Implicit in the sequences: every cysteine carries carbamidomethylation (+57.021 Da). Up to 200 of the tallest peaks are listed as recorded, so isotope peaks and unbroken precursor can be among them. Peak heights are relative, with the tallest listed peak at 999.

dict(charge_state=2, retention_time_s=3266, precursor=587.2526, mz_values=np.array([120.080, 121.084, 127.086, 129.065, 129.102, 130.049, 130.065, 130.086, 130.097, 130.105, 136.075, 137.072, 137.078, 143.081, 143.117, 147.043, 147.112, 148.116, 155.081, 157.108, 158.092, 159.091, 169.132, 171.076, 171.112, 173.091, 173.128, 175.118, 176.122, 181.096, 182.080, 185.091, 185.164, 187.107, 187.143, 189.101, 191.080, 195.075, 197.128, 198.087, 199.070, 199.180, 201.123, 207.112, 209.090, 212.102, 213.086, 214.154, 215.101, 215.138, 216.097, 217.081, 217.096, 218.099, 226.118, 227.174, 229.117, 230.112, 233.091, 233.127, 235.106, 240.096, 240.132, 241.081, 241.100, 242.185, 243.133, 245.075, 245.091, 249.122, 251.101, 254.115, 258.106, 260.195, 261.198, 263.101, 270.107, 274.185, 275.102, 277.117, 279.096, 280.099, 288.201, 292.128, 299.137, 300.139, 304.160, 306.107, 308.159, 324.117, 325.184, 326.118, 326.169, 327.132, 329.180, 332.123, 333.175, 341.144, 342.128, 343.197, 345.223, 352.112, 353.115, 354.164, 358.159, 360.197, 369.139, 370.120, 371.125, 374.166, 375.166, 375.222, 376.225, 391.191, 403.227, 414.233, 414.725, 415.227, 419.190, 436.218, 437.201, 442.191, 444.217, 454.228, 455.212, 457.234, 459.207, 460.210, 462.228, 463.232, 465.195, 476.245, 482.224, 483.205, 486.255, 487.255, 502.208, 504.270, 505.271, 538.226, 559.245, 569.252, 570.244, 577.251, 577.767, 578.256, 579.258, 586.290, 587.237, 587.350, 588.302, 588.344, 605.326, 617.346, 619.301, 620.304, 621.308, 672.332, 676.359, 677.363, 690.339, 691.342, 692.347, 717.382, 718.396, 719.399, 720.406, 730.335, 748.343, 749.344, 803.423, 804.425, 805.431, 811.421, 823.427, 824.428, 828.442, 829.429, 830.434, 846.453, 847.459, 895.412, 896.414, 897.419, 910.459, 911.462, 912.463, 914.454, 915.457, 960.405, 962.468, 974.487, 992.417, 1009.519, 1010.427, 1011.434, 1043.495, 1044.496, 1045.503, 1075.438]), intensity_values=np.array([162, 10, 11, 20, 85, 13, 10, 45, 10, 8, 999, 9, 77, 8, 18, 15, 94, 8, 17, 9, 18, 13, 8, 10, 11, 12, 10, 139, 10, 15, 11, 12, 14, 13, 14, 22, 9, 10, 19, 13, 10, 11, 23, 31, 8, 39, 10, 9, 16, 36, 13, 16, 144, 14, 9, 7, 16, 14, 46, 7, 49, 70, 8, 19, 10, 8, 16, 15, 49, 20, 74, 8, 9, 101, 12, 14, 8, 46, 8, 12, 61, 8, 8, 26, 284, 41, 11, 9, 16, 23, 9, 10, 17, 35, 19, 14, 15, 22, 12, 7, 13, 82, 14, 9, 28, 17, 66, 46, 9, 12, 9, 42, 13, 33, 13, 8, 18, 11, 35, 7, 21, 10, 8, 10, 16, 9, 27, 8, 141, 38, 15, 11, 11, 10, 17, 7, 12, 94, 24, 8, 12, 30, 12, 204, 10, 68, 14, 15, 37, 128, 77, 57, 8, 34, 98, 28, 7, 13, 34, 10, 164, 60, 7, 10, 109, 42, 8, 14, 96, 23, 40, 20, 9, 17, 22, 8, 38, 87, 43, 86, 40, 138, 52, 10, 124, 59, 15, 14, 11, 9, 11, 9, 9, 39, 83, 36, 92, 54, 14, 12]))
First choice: YDFEDTEVR - high, 99%
Modifications: none; Chemical formula: C51H72N12O20; Precursor mass error: -6.8 ppm; Matched intensity: 32%; Bond coverage: 8 of 8; From protein: Voltage-dependent L-type calcium channel subunit alpha-1S (Cacna1s, Q02789); Location: 585-593; Species: Mus musculus; Measured neutral mass: 1172.491 Da
Peak assignments:
y1: 175.118
y2: 274.185
y3: 403.227
y4: 504.270
y5: 619.301
y6: 748.343
y7: 895.412
y8: 1010.427
b2: 279.096
y1-H2O: 157.108
y1-NH3: 158.092
y6-H2O: 730.335
y8-H2O: 992.417
a2: 251.101
imm(F): 120.080
imm(Y): 136.075
imm(F) isotope: 121.084
imm(Y) isotope: 137.078
y1 isotope: 176.122
b2 isotope: 280.099
y4 isotope: 505.271
y5 isotope: 620.304
y5 2nd isotope: 621.308
y6 isotope: 749.344
y7 isotope: 896.414
y7 2nd isotope: 897.419
y8 isotope: 1011.434

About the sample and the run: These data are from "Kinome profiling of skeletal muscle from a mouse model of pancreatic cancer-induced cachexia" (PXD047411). The specimen is from Mus musculus. The study examines how pancreatic cancer-induced cachexia changes the active kinome of skeletal muscle. Mice received orthotopic pancreatic cancer cells or a sham surgery. Quadriceps muscle was collected when tumour-bearing mice showed cachexia and was profiled by kinase inhibitor bead enrichment and LC-MS/MS. The sample: strain: C57BL/6J; material: quadriceps muscle; extract: multiplexed kinase inhibitor bead enrichment. The digestion used trypsin. The peptide ions were fragmented by HCD; the mass spectrometer was Q Exactive HF.